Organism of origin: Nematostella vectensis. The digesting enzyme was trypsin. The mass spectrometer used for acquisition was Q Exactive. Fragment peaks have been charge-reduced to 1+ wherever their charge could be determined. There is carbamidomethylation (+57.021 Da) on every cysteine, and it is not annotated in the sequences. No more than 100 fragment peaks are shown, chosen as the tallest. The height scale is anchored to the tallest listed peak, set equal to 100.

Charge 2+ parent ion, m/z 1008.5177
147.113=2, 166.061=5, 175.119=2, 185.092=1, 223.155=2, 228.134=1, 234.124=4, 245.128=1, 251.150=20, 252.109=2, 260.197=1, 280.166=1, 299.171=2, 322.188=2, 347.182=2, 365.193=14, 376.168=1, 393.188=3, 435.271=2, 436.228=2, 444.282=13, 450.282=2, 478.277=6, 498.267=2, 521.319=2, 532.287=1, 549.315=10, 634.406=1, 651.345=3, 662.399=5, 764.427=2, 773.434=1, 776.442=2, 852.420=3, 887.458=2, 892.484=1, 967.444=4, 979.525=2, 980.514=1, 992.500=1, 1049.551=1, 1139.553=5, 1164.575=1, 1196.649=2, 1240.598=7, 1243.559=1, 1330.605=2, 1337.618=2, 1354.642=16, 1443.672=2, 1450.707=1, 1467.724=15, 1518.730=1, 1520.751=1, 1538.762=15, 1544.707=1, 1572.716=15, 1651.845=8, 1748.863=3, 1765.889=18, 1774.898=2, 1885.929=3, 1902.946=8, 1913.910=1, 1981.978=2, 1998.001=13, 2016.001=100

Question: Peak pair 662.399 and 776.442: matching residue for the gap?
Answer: The interval measures 114.043 and matches asparagine (N), residue mass 114.043.

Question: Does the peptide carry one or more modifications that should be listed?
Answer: Negative.

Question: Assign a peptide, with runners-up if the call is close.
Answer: {"IHNLALNTCSQLSELFR": "99%"}

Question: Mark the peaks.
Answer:
  175.119 y1
  322.188 y2
  435.271 y3
  651.345 y5
  764.427 y6
  892.484 y7
  979.525 y8
  1139.553 y9
  1240.598 y10
  1354.642 y11
  1467.724 y12
  1538.762 y13
  1651.845 y14
  1765.889 y15
  1902.946 y16
  251.150 b2
  365.193 b3
  478.277 b4
  549.315 b5
  662.399 b6
  776.442 b7
  1337.618 y11-NH3
  1450.707 y12-NH3
  1520.751 y13-H2O
  1748.863 y15-NH3
  1885.929 y16-NH3
  347.182 b3-H2O
  532.287 b5-NH3
  223.155 a2
  450.282 a4
  521.319 a5
  634.406 a6
  228.134 int NL
  252.109 int HN
  299.171 int NLA
  436.228 int HNLA

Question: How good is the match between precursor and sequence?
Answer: The calculated m/z is 1008.5202, so the error is -2.5 ppm.

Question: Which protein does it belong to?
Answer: Protein transport protein Sec24C (NEMVEDRAFT_v1g103120, A7S3D9), residues 663 to 679.